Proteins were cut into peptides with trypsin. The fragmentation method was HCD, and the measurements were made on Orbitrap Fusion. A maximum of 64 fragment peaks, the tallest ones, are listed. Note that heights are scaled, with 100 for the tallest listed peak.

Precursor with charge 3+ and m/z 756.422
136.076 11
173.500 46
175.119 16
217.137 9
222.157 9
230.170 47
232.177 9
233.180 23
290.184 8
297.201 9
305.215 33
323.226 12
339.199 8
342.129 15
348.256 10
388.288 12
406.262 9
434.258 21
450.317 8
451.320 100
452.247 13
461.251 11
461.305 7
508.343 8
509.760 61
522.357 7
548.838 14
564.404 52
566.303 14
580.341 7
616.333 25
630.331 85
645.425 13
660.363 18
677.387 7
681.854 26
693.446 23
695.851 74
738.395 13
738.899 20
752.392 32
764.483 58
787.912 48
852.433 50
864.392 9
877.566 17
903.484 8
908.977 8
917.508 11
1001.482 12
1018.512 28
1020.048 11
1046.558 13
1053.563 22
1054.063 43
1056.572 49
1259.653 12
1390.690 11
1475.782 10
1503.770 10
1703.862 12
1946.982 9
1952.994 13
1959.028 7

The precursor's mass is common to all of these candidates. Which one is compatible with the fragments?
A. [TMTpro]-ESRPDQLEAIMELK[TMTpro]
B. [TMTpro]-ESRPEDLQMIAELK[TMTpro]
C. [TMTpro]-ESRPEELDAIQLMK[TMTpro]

[TMTpro]-ESRPEDLQMIAELK[TMTpro], candidate B.

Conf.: near certain, 99%
Labelled peaks:
* 451.320 = y1
* 564.404 = y2
* 693.446 = y3
* 764.483 = y4
* 877.566 = y5
* 917.508 = y13²⁺
* 434.258 = b1
* 677.387 = b3
* 339.199 = b3²⁺
* 903.484 = b5
* 452.247 = b5²⁺
* 1018.512 = b6
* 509.760 = b6²⁺
* 566.303 = b7²⁺
* 1259.653 = b8
* 630.331 = b8²⁺
* 1390.690 = b9
* 695.851 = b9²⁺
* 1503.770 = b10
* 752.392 = b10²⁺
* 787.912 = b11²⁺
* 1703.862 = b12
* 852.433 = b12²⁺
* 908.977 = b13²⁺
* 738.899 = y10-NH3²⁺
* 660.363 = b3-NH3
* 1001.482 = b6-NH3
* 406.262 = a1
* 1475.782 = a10
* 342.129 = internal-PED
* 305.215 = whole tag